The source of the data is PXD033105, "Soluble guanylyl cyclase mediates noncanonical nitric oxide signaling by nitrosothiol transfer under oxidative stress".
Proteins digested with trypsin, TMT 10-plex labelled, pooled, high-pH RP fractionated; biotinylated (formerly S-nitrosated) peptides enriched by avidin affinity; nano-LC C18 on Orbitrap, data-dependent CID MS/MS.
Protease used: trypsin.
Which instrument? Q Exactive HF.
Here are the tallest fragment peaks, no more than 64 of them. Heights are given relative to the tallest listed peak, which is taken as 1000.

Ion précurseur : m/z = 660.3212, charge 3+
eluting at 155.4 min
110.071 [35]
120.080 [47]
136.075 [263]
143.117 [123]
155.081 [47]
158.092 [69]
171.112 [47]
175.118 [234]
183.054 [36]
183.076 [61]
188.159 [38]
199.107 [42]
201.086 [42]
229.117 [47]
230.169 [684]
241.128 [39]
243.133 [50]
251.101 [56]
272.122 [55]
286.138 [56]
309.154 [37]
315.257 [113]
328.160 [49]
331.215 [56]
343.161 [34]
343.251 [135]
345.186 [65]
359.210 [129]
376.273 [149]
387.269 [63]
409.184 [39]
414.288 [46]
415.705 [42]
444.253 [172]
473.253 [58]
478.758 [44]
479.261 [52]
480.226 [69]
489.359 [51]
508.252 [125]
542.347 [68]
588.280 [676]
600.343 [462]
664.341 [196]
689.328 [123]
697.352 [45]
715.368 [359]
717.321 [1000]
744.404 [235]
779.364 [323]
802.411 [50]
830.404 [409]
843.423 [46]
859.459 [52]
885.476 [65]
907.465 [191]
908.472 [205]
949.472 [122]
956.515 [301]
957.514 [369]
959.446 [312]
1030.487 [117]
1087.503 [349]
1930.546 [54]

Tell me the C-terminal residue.
Residue: arginine (R).

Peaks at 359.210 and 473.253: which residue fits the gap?
The gap comes to 114.043. The residue that fits is asparagine (N), residue mass 114.043.

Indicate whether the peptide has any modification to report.
Modified: yes (a TMT 6/10/11-plex tag on the N-terminus and oxidation on M15).

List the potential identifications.
[+229.1629]-ENDEIEAGIDGVVSM[+15.9949]R
P(correct): 0.99

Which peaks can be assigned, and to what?
143.117 (int GI-CO); 158.092 (y1-NH3); 171.112 (int GI); 175.118 (y1); 183.076 (int EA-H2O); 201.086 (int EA); 229.117 (int ID); 230.169 (cleaved tag); 243.133 (int EI); 272.122 (int DGV); 286.138 (int GID); 331.215 (a1); 343.161 (int GIDG); 345.186 (y3-CH4SO); 359.210 (b1); 409.184 (y3); 444.253 (y4-CH4SO); 473.253 (b2); 508.252 (y4); 588.280 (b3); 600.343 (y6-CH4SO); 664.341 (y6); 689.328 (a4); 715.368 (y7-CH4SO); 717.321 (b4); 779.364 (y7); 802.411 (a5); 830.404 (b5); 885.476 (y9-CH4SO); 949.472 (y9); 959.446 (b6); 1030.487 (b7); 1087.503 (b8)
Looks chimeric with: [+229.1629]-IAQSDYIPTQQDVLR (3+), giving 387.269 (y3); 414.288 (b2); 542.347 (b3); 744.404 (b5); 859.459 (y7); 907.465 (b6); 956.515 (y8)